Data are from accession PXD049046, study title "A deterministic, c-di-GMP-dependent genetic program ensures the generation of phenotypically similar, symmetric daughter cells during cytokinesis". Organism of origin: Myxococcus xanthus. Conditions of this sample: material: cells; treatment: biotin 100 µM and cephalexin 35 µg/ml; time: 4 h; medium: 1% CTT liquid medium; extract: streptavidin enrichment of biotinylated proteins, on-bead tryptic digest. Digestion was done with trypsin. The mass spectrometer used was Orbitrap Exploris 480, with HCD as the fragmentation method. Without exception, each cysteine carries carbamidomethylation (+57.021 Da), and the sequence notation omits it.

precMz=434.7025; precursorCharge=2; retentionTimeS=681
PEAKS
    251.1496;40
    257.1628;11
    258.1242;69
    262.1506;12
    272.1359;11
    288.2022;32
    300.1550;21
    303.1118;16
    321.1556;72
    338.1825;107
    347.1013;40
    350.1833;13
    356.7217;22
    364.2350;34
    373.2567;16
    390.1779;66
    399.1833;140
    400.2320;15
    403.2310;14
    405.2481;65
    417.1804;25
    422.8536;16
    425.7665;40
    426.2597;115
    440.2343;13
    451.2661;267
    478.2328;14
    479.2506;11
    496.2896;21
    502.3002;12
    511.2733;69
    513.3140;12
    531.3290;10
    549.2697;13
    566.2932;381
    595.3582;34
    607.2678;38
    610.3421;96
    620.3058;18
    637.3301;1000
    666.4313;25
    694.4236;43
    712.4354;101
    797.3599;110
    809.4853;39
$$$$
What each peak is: internal ADI 300.16 | b3 303.11 | y2-NH3 321.16 | y2 338.18 | internal CAD 347.10 | y6-H2O 2+ 390.18 | y6 2+ 399.18 | y3 451.27 | y4-NH3 549.27 | y4 566.29 | y5-NH3 620.31 | y5 637.33 | y6 797.36
Hits:
* ACADIYR: near certain
Modified residues: only the fixed ones
Error: -0.5 ppm
Intensity explained: 67%
Backbone bonds with an ion: 5 of 6
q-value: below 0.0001
Probably mixed in: RPIEVVR [z=2] - y3 373.26 | b4 496.29 | y4 502.30 | b5 595.36 | b6 694.42 | y6 712.44